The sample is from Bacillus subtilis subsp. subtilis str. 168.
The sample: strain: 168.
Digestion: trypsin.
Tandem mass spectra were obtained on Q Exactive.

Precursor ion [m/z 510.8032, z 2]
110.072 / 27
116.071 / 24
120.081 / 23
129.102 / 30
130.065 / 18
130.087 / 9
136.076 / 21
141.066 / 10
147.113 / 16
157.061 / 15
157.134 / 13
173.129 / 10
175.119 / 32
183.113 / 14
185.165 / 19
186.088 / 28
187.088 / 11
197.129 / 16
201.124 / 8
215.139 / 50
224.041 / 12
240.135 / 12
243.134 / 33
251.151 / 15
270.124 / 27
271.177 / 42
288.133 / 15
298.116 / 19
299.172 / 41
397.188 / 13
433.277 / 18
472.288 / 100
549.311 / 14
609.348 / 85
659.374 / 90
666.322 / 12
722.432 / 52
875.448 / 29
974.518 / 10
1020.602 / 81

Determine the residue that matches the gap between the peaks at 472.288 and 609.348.
The observed gap, 137.060, agrees with the residue mass of histidine (H), 137.059.

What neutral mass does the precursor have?
It is 1019.592 Da, since (m/z − 1.00728) × 2 gives that value.

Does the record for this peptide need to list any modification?
Modifications to report: none.

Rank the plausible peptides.
GGAIIHPSIR (high)

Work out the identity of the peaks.
- y4, 472.288
- y5, 609.348
- prec, 1020.602
- y6, 722.432
- y2-17, 271.177
- b4, 299.172
- y1, 175.119
- b3, 186.088
- H immonium, 110.072
- b6, 549.311

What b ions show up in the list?
b3, b4 and b6.